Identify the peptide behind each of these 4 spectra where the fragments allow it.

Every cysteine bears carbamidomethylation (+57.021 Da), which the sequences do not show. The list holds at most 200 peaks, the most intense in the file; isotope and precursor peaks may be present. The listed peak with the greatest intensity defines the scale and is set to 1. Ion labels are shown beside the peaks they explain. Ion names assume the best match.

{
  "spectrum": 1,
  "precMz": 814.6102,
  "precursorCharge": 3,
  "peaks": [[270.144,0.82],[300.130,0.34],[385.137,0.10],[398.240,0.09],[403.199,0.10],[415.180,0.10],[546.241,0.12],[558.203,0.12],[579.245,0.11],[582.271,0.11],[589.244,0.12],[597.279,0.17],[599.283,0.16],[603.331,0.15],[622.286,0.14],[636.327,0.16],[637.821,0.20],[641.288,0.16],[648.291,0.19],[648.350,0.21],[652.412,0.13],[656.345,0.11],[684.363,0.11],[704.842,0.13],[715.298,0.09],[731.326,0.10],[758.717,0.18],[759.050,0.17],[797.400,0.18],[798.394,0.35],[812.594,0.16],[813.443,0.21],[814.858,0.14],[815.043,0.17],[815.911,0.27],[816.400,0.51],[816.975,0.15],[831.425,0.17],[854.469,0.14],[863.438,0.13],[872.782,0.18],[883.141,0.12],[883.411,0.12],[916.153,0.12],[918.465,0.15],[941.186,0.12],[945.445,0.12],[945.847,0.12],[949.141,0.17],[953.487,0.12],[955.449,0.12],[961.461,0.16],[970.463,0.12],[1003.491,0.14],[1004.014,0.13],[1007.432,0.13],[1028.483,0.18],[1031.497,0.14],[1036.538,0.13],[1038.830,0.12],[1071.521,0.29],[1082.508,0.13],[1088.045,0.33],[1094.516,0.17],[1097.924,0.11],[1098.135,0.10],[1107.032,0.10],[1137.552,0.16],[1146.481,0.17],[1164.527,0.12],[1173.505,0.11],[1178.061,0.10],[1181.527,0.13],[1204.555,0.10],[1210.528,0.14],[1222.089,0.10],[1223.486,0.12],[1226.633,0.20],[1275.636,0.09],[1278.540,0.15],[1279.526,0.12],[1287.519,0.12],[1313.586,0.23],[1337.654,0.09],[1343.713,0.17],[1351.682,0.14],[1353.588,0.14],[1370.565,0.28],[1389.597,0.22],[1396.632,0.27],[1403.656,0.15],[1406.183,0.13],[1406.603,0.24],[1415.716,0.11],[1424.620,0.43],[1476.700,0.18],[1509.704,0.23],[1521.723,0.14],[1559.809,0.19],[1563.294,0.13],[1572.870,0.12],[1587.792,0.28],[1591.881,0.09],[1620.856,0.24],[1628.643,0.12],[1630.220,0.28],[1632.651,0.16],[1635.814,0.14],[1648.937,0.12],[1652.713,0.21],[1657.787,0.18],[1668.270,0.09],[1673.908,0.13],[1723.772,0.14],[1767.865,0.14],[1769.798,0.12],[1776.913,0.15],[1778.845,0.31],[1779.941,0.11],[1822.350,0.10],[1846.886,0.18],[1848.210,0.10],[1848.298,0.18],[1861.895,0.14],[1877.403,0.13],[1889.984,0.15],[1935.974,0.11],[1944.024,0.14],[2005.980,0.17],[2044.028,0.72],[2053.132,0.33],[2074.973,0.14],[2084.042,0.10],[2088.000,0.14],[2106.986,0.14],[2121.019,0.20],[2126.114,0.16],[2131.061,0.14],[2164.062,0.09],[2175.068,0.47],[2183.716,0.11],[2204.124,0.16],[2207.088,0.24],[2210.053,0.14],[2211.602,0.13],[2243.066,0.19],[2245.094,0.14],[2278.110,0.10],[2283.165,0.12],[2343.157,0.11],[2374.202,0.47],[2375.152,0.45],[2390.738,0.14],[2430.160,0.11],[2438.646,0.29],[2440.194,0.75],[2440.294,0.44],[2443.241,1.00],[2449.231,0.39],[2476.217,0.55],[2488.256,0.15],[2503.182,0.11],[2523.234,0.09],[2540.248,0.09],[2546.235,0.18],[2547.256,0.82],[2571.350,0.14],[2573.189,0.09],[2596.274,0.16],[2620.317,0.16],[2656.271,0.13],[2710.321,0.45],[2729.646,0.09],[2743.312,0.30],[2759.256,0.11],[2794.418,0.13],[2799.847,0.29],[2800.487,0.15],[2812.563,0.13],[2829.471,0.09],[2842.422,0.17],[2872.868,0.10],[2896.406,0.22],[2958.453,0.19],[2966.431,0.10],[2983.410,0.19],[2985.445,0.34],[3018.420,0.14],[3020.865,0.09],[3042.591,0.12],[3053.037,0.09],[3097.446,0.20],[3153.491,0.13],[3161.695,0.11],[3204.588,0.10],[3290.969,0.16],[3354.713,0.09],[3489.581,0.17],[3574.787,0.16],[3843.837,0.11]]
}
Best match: none found

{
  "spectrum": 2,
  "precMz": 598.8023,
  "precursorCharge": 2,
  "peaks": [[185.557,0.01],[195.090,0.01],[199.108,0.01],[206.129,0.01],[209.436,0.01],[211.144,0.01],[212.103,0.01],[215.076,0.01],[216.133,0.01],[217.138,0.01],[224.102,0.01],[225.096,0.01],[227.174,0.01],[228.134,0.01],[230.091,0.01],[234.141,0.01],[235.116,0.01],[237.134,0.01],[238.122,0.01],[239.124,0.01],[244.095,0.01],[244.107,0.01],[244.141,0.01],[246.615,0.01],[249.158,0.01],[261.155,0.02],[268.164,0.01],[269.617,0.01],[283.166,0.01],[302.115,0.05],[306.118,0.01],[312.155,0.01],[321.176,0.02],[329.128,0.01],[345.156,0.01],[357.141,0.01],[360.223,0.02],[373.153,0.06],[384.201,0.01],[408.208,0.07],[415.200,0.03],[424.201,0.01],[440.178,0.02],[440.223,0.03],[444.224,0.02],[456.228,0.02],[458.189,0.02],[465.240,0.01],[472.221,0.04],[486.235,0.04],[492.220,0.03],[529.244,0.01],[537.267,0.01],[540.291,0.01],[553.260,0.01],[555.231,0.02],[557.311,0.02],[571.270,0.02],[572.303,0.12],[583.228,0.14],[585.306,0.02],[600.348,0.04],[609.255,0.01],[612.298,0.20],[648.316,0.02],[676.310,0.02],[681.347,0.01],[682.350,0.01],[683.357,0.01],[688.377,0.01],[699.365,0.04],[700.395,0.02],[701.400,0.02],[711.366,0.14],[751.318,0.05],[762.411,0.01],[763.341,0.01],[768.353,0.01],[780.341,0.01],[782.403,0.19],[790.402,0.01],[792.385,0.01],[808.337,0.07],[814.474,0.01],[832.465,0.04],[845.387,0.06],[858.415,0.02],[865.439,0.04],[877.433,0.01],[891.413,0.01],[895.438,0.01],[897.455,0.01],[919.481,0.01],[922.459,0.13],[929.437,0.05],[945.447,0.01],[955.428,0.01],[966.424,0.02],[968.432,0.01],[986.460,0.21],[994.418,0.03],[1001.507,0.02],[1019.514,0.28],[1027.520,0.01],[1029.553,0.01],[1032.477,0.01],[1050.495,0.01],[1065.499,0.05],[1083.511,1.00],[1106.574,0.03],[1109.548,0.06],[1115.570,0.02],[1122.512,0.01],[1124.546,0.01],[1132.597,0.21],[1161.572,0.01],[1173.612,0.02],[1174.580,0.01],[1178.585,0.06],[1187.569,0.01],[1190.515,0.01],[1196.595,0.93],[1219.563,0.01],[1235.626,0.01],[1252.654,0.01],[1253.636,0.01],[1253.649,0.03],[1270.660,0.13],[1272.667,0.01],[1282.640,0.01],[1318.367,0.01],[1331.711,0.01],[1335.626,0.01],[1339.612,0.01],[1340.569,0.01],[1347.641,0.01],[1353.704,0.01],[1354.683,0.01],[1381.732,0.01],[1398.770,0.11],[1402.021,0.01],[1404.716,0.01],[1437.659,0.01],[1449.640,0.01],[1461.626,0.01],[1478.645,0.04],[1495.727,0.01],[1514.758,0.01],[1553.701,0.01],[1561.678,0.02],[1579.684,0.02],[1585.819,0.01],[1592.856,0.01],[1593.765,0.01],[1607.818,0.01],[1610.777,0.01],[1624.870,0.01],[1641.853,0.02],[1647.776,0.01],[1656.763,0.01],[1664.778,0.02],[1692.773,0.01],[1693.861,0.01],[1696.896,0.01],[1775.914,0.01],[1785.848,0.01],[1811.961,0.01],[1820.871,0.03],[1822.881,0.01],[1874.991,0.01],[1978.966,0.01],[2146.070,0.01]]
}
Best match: unassigned

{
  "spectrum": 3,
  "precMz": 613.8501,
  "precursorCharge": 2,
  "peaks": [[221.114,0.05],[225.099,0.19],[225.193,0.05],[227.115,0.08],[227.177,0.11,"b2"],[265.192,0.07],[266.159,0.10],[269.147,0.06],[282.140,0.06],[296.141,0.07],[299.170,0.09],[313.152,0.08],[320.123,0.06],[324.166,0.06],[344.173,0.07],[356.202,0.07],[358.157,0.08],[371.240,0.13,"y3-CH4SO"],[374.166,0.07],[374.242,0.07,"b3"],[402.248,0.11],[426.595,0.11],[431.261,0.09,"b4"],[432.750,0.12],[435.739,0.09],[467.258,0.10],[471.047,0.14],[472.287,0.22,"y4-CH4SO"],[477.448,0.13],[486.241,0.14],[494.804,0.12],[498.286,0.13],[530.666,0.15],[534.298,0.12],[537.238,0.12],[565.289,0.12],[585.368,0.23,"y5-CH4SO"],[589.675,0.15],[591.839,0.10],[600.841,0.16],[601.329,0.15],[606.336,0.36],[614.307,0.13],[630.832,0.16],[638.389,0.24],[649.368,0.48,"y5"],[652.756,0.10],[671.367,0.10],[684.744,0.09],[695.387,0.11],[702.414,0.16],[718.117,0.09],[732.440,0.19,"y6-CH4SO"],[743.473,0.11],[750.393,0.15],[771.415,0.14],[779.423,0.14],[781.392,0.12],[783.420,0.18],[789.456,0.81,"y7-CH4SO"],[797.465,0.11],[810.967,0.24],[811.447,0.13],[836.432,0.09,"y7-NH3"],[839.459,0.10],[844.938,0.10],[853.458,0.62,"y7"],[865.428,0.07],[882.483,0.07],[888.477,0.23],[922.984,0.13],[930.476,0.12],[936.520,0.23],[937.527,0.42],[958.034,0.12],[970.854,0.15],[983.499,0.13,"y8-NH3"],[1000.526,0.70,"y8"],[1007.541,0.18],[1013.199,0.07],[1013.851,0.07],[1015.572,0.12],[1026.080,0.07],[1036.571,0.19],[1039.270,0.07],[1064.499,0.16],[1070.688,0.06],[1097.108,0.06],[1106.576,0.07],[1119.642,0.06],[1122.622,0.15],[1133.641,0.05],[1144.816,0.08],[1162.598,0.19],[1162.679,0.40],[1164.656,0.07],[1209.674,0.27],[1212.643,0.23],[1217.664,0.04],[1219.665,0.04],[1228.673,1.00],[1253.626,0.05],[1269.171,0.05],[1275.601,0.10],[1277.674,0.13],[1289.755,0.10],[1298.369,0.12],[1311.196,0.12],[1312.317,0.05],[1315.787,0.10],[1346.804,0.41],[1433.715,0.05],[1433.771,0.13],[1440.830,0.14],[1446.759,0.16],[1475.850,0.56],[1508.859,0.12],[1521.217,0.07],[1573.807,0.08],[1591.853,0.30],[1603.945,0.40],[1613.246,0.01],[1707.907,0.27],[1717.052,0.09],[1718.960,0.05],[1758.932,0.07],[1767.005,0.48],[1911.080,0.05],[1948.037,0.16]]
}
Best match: LLFGFLTLM(+15.99)R
Estimated confidence: medium

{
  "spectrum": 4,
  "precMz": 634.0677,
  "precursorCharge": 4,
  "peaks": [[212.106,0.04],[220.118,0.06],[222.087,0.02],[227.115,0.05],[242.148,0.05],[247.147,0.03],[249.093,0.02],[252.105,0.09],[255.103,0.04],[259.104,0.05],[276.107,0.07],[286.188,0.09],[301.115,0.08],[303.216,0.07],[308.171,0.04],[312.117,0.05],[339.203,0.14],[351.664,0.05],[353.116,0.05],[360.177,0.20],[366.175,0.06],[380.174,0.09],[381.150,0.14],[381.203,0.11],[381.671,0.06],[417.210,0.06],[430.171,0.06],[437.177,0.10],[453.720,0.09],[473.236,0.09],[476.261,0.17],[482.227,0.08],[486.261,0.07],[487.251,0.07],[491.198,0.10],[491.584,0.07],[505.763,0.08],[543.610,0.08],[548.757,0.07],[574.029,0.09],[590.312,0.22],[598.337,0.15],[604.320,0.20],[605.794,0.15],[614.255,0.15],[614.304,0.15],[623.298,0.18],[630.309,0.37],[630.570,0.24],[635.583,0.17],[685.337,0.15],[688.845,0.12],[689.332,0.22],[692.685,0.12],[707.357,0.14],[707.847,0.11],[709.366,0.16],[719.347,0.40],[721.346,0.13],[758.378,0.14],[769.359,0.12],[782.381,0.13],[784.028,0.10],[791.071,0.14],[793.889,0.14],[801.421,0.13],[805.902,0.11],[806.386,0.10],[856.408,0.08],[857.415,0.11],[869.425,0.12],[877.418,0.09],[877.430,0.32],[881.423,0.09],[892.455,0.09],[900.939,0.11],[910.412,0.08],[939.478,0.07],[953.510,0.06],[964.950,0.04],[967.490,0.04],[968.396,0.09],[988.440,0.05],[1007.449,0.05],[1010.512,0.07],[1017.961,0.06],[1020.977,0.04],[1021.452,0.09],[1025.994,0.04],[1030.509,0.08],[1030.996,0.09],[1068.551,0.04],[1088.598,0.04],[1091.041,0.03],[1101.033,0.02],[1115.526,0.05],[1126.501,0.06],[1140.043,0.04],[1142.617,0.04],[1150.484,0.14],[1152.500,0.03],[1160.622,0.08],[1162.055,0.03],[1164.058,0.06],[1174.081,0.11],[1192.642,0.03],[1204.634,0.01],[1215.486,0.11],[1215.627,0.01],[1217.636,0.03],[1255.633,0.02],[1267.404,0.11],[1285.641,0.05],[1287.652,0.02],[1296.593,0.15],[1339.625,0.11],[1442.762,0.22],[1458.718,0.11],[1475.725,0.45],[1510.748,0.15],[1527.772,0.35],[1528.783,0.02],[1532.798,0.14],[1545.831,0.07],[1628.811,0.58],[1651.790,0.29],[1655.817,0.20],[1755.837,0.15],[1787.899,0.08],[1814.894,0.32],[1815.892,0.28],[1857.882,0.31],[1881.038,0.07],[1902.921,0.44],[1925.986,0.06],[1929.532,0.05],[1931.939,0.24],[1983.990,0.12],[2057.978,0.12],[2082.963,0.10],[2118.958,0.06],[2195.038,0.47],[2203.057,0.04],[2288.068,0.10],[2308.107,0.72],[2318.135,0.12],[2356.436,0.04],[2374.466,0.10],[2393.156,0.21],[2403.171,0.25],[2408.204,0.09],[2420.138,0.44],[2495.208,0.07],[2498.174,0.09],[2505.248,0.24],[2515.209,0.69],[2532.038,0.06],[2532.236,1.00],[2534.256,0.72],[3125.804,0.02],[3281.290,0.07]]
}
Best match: none found

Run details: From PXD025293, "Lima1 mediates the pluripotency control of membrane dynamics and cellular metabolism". The sample was obtained from Mus musculus. The digestion used trypsin. The mass spectrometer used for acquisition was timsTOF Pro. The software merged each recognised isotope cluster into one peak at charge 1.